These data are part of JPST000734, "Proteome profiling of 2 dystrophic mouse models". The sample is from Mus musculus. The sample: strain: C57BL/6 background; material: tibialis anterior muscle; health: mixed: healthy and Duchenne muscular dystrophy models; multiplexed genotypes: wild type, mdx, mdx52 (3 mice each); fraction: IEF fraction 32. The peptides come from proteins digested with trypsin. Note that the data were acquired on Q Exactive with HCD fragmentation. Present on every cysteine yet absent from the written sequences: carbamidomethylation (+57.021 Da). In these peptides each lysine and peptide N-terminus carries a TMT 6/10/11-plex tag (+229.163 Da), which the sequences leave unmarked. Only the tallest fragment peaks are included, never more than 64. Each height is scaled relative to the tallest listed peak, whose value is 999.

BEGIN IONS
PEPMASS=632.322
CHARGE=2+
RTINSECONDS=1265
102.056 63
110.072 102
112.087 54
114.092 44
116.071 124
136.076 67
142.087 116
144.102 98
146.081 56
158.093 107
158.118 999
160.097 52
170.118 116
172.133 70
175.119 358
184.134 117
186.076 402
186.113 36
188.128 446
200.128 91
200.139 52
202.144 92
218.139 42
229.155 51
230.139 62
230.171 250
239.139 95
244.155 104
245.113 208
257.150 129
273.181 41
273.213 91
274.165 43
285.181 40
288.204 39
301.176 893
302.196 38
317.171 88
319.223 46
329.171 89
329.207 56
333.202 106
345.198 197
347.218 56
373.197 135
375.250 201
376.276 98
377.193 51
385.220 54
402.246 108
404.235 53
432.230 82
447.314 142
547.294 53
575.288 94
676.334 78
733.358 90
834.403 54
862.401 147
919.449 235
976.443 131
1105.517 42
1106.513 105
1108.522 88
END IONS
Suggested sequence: DSE[+14.0157]TGENIR (probable, 90%)
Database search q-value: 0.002
Precursor neutral mass: 1262.629 Da
Residues the ladder does not order: none
Fragment assignments:
102.056,imm. E
112.087,imm. R-NH3
158.093,y1-NH3
175.119,y1
230.171,cleaved tag
288.204,y2
345.198,b1
385.220,y3-NH3
402.246,y3
404.235,a2
432.230,b2
547.294,a3
575.288,b3
676.334,b4
733.358,b5
834.403,a6
862.401,b6
919.449,y8
976.443,b7